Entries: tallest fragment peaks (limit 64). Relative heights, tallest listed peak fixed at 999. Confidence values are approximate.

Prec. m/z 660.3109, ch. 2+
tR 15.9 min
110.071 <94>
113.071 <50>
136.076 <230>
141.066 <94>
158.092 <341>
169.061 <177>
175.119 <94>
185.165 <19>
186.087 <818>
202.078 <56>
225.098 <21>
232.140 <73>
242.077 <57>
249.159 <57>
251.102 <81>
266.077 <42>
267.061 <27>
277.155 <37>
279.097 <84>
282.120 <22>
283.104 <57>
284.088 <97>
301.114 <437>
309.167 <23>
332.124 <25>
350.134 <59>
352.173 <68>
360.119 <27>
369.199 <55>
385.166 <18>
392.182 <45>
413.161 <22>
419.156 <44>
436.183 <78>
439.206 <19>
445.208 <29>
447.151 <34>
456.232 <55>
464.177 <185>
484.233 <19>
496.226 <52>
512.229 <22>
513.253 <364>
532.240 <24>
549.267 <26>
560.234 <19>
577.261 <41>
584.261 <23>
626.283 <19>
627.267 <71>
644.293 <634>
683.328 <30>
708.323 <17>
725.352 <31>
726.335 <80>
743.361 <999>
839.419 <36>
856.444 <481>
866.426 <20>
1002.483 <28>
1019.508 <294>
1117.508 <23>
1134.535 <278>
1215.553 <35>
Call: NADYIVMGSHGR [very strong, 99%]
Elemental formula: C55H86N18O18S
Precursor error: -1.2 ppm
Bonds covered: 10 of 11
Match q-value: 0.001
Neutral mass: 1318.607 Da
Order not fixed by the main ion series: N1-A2
What each peak is:
110.071 <94> (H immonium)
113.071 <50> (?)
136.076 <230> (Y immonium)
141.066 <94> (?)
158.092 <341> (a2)
169.061 <177> (b2-NH3)
175.119 <94> (y1)
185.165 <19> (?)
186.087 <818> (b2)
202.078 <56> (?)
225.098 <21> (SH internal)
232.140 <73> (y2)
242.077 <57> (?)
249.159 <57> (YI-CO internal)
251.102 <81> (DY-CO internal)
266.077 <42> (?)
267.061 <27> (?)
277.155 <37> (YI internal)
279.097 <84> (DY internal)
282.120 <22> (GSH internal)
283.104 <57> (b3-H2O)
284.088 <97> (b3-NH3)
301.114 <437> (b3)
309.167 <23> (?)
332.124 <25> (?)
350.134 <59> (ADY internal)
352.173 <68> (y3-NH3)
360.119 <27> (?)
369.199 <55> (y3)
385.166 <18> (?)
392.182 <45> (DYI internal)
413.161 <22> (MGSH internal)
419.156 <44> (?)
436.183 <78> (a4)
439.206 <19> (y4-NH3)
445.208 <29> (?)
447.151 <34> (b4-NH3)
456.232 <55> (y4)
464.177 <185> (b4)
484.233 <19> (?)
496.226 <52> (y5-NH3)
512.229 <22> (?)
513.253 <364> (y5)
532.240 <24> (?)
549.267 <26> (a5)
560.234 <19> (b5-NH3)
577.261 <41> (b5)
584.261 <23> (?)
626.283 <19> (y6-H2O)
627.267 <71> (y6-NH3)
644.293 <634> (y6)
683.328 <30> (?)
708.323 <17> (?)
725.352 <31> (y7-H2O)
726.335 <80> (y7-NH3)
743.361 <999> (y7)
839.419 <36> (y8-NH3)
856.444 <481> (y8)
866.426 <20> (?)
1002.483 <28> (y9-NH3)
1019.508 <294> (y9)
1117.508 <23> (y10-NH3)
1134.535 <278> (y10)
1215.553 <35> (?)

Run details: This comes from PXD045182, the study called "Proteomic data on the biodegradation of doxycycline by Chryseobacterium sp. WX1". Organism of origin: Chryseobacterium sp. P567. Experimental condition: strain: WX1; material: cells; time: 24 h; medium: doxycycline degradation medium. The proteins had been digested by trypsin. Peptides were fragmented with HCD and the spectra were recorded on Orbitrap Exploris 480.